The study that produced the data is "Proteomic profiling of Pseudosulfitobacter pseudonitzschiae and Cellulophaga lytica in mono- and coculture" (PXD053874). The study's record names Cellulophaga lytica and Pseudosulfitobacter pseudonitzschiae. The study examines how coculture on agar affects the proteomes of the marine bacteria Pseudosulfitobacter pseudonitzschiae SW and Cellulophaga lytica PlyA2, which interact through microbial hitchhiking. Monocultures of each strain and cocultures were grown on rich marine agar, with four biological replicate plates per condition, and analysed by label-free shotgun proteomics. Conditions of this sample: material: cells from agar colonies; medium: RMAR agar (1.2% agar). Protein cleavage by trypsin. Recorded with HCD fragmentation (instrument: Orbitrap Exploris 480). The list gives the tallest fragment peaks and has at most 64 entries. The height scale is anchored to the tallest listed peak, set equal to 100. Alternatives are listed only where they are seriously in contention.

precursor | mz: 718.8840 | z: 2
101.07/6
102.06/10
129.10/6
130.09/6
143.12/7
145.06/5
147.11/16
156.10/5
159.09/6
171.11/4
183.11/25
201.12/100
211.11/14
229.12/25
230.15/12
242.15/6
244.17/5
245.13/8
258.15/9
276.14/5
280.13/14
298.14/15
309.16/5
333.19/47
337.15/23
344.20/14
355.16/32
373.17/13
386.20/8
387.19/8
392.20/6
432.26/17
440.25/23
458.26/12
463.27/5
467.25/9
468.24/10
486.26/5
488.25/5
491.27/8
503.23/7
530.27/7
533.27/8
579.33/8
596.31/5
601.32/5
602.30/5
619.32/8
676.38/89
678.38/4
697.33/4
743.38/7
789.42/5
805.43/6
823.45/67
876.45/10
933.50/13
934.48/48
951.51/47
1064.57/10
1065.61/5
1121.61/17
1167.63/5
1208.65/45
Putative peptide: EVSGIQFPFVWK
Assignment confidence: 0.99
Mods: none
Elemental formula: C71H101N15O17
Monoisotopic mass: 1435.7500 Da
Precursor error: +2.4 ppm
Explained intensity: 75%
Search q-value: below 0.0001
Species: Cellulophaga lytica
Neutral mass: 1435.753 Da
Stretches of unproven order: E1-V2
Peak identities: a(2) at 201.12 | y(5) at 676.38 | y(6) at 823.45 | y(7)-NH3 at 934.48 | y(7) at 951.51 | y(2) at 333.19 | y(10) at 1208.65 | b(4)-H2O at 355.16 | b(2) at 229.12 | y(9) at 1121.61 | y(3) at 432.26 | y(1) at 147.11 | b(3)-H2O at 298.14 | b(2)-H2O at 211.11 | int(PFV) at 344.20 | b(4) at 373.17 | a(1) at 102.06 | b(5)-H2O at 468.24 | int(SGI) at 258.15 | int(FPFV) at 491.27 | y(4) at 579.33 | int(FP) at 245.13 | int(SGIQ) at 386.20 | b(7)-H2O at 743.38 | int(GI-CO) at 143.12 | int(PFVW) at 530.27 | imm(Q) at 101.07 | int(IQ) at 242.15 | y(1)-H2O at 129.10 | imm(W) at 159.09 | y(1)-NH3 at 130.09 | int(FPF) at 392.20 | b(6)-H2O at 596.31 | int(QF) at 276.14 | int(SG) at 145.06 | int(GI) at 171.11